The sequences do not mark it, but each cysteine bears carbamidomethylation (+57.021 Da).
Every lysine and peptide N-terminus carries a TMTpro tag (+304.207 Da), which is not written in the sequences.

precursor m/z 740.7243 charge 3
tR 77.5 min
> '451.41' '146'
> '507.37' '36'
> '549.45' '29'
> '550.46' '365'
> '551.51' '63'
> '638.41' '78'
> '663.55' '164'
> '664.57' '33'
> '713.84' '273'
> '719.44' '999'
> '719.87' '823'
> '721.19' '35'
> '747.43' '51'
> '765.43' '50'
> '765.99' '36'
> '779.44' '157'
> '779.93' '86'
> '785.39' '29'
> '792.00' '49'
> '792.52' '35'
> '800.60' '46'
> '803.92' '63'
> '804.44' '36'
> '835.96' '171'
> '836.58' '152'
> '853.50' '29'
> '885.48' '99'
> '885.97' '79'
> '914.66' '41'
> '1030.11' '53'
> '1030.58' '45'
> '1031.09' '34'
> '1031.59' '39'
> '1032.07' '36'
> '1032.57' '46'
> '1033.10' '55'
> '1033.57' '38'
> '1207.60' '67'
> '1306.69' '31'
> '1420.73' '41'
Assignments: 451.41: y1 +K, 550.46: y2 +V, 663.55: y3 +L, 800.60: y4 +H, 914.66: y5 +N, 507.37: y6^2+ +V, 792.00: y11^2+, 638.41: b3 +AFD, 785.39: b4 +M(+15.99), 1207.60: b8, 1306.69: b9 +V, 1420.73: b10 +N, 779.44: b11^2+ +H, 835.96: b12^2+ +L, 885.48: b13^2+ +V, 551.51: y2 isotope, 664.57: y3 isotope
Top candidate: AFDM(+15.99)YSGDVNHLVK
How sure: high
Chemical formula: C87[13C]14H156N20[15N]4O29S
Mass error: -1.4 ppm
Share of listed intensity explained: 34%
Bonds covered: 8 of 13
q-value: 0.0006
Observed mass: 2219.151 Da
Order taken from the database: A1-D3, Y5-D8

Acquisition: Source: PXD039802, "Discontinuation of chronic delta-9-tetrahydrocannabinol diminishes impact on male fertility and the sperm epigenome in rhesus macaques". Biological source: Macaca mulatta. The sample: run type: fraction series; material: seminal fluid; mixed conditions: pre-THC, moderate THC, heavy THC and post-discontinuation samples plus pooled reference. Proteins were proteolysed with trypsin. MS/MS acquired on Orbitrap Fusion. Expect fragment mass errors of up to 0.5 m/z.